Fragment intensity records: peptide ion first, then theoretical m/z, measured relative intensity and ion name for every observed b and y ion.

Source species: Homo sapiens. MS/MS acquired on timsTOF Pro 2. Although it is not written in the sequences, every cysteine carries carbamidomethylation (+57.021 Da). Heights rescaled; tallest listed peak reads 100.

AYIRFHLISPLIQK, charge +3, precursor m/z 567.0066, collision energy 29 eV
275.17 48 y2
299.70 83 y5++
388.26 56 y3
394.71 63 b6++
451.26 71 b7++
504.29 32 b4
507.80 63 b8++
551.31 87 b9++
598.39 31 y5
599.84 89 b10++
651.36 38 b5
656.38 68 b11++
676.41 71 y11++
685.42 49 y6
732.96 57 y12++
776.95 64 b13++
788.42 74 b6
798.51 100 y7
814.49 74 y13++
901.50 33 b7
911.59 21 y8
1014.59 25 b8
1048.65 47 y9

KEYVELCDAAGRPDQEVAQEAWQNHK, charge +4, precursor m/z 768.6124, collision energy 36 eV
356.68 82 y5++
392.20 66 y6++
398.21 50 y3
456.72 11 y7++
520.75 55 y8++
526.27 73 y4
554.75 100 b9++
556.27 58 y9++
605.80 45 y10++
649.32 24 b5
670.32 58 y11++
696.83 55 b12++
712.35 69 y5
762.40 41 b6
783.39 40 y6
802.87 26 b14++
840.39 48 y14++
866.90 50 b15++
912.43 52 y7
918.44 72 y15++
922.43 31 b7
931.42 38 b16++
946.95 97 y16++
980.96 55 b17++
982.47 49 y17++
1016.48 33 b18++
1017.99 57 y18++
1037.46 5 b8
1040.49 89 y8
1075.50 42 y19++
1080.51 68 b19++
1111.53 17 y9
1179.54 19 b10
1180.54 67 b21++
1210.60 39 y10
1212.06 29 y21++
1392.66 18 b12

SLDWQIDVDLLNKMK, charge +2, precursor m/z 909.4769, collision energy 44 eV
278.15 36 y2
316.15 55 b3
406.25 49 y3
502.23 31 b4
520.29 40 y4
630.29 17 b5
633.38 45 y5
743.37 31 b6
746.46 15 y6
858.40 49 b7
861.49 36 y7
957.47 23 b8
960.55 51 y8
1072.49 38 b9
1075.58 100 y9
1188.67 97 y10
1316.72 53 y11

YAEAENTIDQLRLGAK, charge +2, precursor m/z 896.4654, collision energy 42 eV
364.15 55 b3
388.26 100 y4
435.19 42 b4
544.36 39 y5
657.44 50 y6
779.32 37 b7
785.50 38 y7
892.40 12 b8
900.53 32 y8
1007.43 80 b9
1013.61 60 y9
1114.66 24 y10
1357.74 39 y12

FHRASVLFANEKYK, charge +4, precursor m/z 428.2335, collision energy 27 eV
300.16 100 b5++
310.18 6 y2
406.23 54 b7++
438.27 60 y3
441.24 60 b3
450.23 56 y7++
567.31 74 y4
572.31 58 b10++
599.30 37 b5
681.36 54 y5
698.37 69 b6
752.39 29 y6
811.46 64 b7
899.46 43 y7
1012.55 70 y8

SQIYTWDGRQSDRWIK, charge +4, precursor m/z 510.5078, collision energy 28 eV
446.28 56 y3
573.31 100 y9++
593.29 59 b5
602.38 56 y4
630.83 63 y10++
723.87 97 y11++
774.39 77 y12++
797.37 45 b13++
855.92 64 y13++